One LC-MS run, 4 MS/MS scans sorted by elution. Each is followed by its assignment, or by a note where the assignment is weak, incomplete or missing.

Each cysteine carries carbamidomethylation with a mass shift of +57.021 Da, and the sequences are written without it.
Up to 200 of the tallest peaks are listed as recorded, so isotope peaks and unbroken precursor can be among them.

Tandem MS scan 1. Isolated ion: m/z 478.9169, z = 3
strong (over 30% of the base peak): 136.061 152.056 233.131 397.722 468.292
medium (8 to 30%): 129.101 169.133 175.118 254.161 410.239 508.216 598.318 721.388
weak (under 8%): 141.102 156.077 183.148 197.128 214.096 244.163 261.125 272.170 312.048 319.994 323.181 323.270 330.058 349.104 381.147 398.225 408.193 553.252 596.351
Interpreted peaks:
175.12 y1 +R
272.17 y2 +P
468.29 y4 +PV
596.35 y5 +Q
254.16 b2 +RP
323.18 b3-H3PO4
Possible identities:
1. RPS[+79.9663]PLAHQPVPR - 0.99
Elemental formula: C60H100N21O18P | Theoretical neutral mass: 1433.7293 Da | Precursor mass error: -0.3 ppm | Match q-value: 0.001 | Neutral mass: 1433.729 Da

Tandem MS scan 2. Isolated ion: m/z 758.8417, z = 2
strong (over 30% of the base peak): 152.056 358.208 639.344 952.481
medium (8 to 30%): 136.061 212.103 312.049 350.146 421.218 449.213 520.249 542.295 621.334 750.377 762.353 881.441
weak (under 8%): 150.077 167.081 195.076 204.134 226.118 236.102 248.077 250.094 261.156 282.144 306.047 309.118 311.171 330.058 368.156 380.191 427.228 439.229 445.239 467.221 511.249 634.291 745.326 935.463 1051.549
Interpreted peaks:
204.13 y2 +GK
261.16 y3 +G
358.21 y4 +P
445.24 y5 +S
542.30 y6 +P
639.34 y7 +P
881.44 y9 +NQ
952.48 y10 +A
1051.55 y11 +V
427.23 y5-H2O
621.33 y7-H2O
311.17 y7-H2O++
750.38 y8-NH3
935.46 y10-NH3
368.16 b4-H3PO4
467.22 b5-H3PO4
212.10 int(PN)
226.12 int(QP)
282.14 int(PPS)
Possible identities:
1. SS[+79.9663]PNVANQPPSPGGK - 0.80
2. S[+79.9663]SPNVANQPPSPGGK - 0.20
Localization is not certain.
Neutral mass: 1515.669 Da

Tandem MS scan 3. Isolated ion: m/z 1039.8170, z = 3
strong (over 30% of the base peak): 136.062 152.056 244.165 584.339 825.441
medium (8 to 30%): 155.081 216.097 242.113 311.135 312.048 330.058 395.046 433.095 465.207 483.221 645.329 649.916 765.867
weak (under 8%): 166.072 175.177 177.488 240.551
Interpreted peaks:
244.17 y2 +PK
584.34 y6
825.44 y9 +PGS
216.10 b2 +TN
242.11 int(PGS)
483.22 int(PGSPGS)
Possible identities:
1. TNLTSQSSTTNLPGSPGSPGS[+79.9663]PGSPGSPGSVPK - 0.20
2. TNLTSQSSTTNLPGSPGSPGSPGS[+79.9663]PGSPGSVPK - 0.15
3. TNLTSQSSTTNLPGSPGS[+79.9663]PGSPGSPGSPGSVPK - 0.10
4. TNLTSQSSTTNLPGS[+79.9663]PGSPGSPGSPGSPGSVPK - 0.05
Localization is not certain.
Neutral mass: 3116.429 Da

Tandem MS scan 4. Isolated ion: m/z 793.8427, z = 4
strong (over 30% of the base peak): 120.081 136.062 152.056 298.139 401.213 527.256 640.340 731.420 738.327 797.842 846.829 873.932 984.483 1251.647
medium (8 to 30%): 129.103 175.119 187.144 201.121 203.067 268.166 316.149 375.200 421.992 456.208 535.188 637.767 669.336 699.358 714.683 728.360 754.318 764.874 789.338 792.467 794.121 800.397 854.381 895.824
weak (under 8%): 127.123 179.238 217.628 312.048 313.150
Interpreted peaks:
175.12 y1 +R
401.21 y3 +PE
738.33 y6 +LGS[+79.9663]
895.82 y15++
203.07 b2 +DS
316.15 b3 +L
984.48 b9
527.26 y5-H3PO4
640.34 y6-H3PO4
637.77 y11-H3PO4++
846.83 y15-H3PO4++
298.14 b3-H2O
1251.65 b12-H2O
789.34 prec-H2O++++
120.08 imm(F)
Possible identities:
1. DSLLDGHFVLATLSDTDSHS[+79.9663]QDLGS[+79.9663]PER - 0.50
2. DSLLDGHFVLATLSDTDS[+79.9663]HSQDLGS[+79.9663]PER - 0.30
3. DSLLDGHFVLATLS[+79.9663]DTDSHSQDLGS[+79.9663]PER - 0.05
4. DSLLDGHFVLATLSDT[+79.9663]DSHSQDLGS[+79.9663]PER - 0.05
Localization is not certain.
Neutral mass: 3171.342 Da

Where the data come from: Species sampled: Homo sapiens. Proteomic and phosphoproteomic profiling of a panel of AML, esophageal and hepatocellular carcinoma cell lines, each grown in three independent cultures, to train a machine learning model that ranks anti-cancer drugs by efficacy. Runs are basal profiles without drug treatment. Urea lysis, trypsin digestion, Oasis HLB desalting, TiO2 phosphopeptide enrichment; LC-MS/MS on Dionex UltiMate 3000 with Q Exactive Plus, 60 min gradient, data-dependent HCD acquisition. Conditions of this sample: material: cancer cell line. For digestion, trypsin was used. Analysis was carried out on Q Exactive Plus.